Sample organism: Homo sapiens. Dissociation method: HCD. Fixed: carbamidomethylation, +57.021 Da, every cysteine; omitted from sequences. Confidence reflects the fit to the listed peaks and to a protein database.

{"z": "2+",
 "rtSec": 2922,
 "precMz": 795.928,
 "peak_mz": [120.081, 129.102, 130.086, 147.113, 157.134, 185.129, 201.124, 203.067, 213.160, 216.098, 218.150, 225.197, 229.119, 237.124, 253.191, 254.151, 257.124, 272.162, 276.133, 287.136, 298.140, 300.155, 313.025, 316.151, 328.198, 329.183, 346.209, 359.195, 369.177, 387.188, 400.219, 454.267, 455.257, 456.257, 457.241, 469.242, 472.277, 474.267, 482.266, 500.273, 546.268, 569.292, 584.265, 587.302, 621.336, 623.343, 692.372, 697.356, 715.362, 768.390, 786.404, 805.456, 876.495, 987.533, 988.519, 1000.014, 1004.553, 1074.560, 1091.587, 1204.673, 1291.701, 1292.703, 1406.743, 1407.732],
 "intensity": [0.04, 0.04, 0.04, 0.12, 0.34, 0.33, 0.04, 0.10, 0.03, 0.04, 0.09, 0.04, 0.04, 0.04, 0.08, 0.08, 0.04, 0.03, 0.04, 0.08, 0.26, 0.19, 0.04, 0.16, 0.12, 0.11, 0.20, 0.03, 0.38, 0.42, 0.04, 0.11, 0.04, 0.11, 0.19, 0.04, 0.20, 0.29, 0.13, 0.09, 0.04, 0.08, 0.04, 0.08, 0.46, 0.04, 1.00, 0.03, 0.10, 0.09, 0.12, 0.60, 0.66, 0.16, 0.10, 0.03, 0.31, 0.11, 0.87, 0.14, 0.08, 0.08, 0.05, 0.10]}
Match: ALDSLSQAIAFQQAK (99%)
Modified residues: none
Calculated mass: 1589.8413 Da
Backbone bonds with an ion: 13 of 14
Protein: Zinc finger CCHC-type and RNA-binding motif-containing protein 1 (ZCRB1, Q8TBF4)
Position in protein: 163-177
Organism: Homo sapiens
Measured neutral mass: 1589.841 Da
Residues the ladder does not order: A1-L2
Marked peaks:
immonium F 120.081
y(1)-H2O 129.102
y(1)-NH3 130.086
y(1) 147.113
a(2) 157.134
b(2) 185.129
y(2)-NH3 201.124
int(DS) 203.067
int(SQ) 216.098
y(2) 218.150
int(LD) 229.119
int(QQ) 257.124
a(3) 272.162
int(FQ) 276.133
int(SQA) 287.136
int(LDS-H2O) 298.140
b(3) 300.155
int(LDS) 316.151
y(3)-H2O 328.198
y(3)-NH3 329.183
y(3) 346.209
a(4) 359.195
b(4)-H2O 369.177
b(4) 387.188
int(LSQA) 400.219
y(4)-H2O 456.257
y(4)-NH3 457.241
a(5) 472.277
y(4) 474.267
b(5)-H2O 482.266
b(5) 500.273
b(6)-H2O 569.292
b(6) 587.302
y(5) 621.336
y(6) 692.372
b(7)-H2O 697.356
b(7) 715.362
b(8)-H2O 768.390
b(8) 786.404
y(7) 805.456
y(8) 876.495
y(9)-NH3 987.533
y(9) 1004.553
y(10)-NH3 1074.560
y(10) 1091.587
y(11) 1204.673
y(12) 1291.701
y(12) isotope 1292.703